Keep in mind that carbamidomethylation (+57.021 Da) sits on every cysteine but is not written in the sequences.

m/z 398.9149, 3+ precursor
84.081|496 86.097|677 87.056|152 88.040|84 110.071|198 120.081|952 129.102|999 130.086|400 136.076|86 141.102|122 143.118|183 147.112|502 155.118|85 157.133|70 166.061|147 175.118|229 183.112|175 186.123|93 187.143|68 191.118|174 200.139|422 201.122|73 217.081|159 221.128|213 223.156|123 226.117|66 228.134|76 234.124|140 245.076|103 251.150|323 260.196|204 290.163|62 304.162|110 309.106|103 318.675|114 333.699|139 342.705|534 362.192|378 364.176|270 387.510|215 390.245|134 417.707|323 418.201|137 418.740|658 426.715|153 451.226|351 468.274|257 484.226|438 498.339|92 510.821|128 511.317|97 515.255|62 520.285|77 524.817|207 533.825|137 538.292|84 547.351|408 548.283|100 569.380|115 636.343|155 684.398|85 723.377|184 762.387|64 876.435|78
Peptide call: TLRPRPDVLK
Match confidence: confident
Could also be: none
Modifications: none; Elemental formula: C53H95N17O14; Matched intensity: 33%; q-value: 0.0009; Source protein: Serine/threonine-protein phosphatase (100118015, A0A7M7IWT6); Observed mass: 1193.723 Da
Ions assigned: y1 147.112; y2 260.196; b3++ 186.123; b7++ 418.740; b8++ 468.274; b9++ 524.817; y1-H2O 129.102; y1-NH3 130.086; a2 187.143; imm K-NH3 84.081; imm L/I 86.097; imm D 88.040

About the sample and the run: The sample derives from Nasonia vitripennis. Proteins were proteolysed with trypsin. Measured on Q Exactive HF.